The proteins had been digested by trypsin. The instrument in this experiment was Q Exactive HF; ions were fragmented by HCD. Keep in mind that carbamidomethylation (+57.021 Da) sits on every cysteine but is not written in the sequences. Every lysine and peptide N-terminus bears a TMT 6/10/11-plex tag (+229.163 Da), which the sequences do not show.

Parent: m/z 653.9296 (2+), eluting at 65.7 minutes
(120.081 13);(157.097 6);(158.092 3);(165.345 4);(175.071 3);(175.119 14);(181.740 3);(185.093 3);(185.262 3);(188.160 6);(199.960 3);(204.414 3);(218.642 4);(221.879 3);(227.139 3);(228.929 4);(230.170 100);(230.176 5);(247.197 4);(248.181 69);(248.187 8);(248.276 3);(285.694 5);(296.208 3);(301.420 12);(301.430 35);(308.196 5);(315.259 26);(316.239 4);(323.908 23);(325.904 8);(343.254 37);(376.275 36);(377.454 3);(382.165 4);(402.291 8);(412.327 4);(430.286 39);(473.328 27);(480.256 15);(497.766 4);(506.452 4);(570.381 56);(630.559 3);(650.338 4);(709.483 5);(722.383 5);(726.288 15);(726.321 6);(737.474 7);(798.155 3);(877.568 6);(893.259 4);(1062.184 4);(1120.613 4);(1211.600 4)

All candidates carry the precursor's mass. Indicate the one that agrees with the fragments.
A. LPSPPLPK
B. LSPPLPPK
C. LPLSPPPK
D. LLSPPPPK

The answer is B.

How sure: fairly confident
Assignments:
intact tag	230.170
internal PPL	308.196
a1	315.259
b1	343.254
y1	376.275
a2	402.291
b2	430.286
y2	473.328
y3	570.381
a5	709.483
b5	737.474
y6	877.568